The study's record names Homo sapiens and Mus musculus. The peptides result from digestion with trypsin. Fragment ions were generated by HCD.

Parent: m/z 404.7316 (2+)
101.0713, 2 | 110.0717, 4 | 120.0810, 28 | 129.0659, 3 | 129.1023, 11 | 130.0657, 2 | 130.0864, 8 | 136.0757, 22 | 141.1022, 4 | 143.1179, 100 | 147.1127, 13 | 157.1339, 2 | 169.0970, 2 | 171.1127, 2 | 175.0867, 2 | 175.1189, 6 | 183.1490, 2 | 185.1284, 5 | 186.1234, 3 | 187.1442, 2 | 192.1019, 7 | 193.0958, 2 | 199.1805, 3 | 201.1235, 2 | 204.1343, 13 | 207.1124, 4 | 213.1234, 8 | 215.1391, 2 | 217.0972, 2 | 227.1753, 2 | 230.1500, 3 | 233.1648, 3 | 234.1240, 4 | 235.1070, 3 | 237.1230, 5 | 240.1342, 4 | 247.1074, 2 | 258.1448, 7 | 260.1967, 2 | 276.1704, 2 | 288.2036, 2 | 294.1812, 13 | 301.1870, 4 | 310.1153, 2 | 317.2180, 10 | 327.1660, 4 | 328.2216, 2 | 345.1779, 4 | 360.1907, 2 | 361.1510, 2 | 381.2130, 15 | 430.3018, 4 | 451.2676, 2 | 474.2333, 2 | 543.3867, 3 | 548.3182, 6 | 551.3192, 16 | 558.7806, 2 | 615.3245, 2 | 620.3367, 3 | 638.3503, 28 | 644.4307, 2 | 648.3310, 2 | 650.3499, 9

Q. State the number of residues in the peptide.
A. The peptide is 7 residues long.

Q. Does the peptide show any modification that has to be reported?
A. Yes. Modification list: carbamidomethylation on the N-terminus.

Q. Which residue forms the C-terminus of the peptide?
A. Lysine, symbol K.

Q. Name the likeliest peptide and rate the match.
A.
- [+57.0215]-LSGLSFK (85%)
- other (15%)

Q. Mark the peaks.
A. 120.0810 immonium F, 129.1023 y1-H2O, 130.0864 y1-NH3, 143.1179 a1, 147.1127 y1, 171.1127 b1, 201.1235 LS internal, 207.1124 SF-CO internal, 217.0972 SF-H2O internal, 230.1500 a2, 235.1070 SF internal, 240.1342 b2-H2O, 258.1448 b2, 276.1704 y2-H2O, 294.1812 y2, 345.1779 SGLS internal, 381.2130 y3, 551.3192 y5, 620.3367 y6-H2O, 638.3503 y6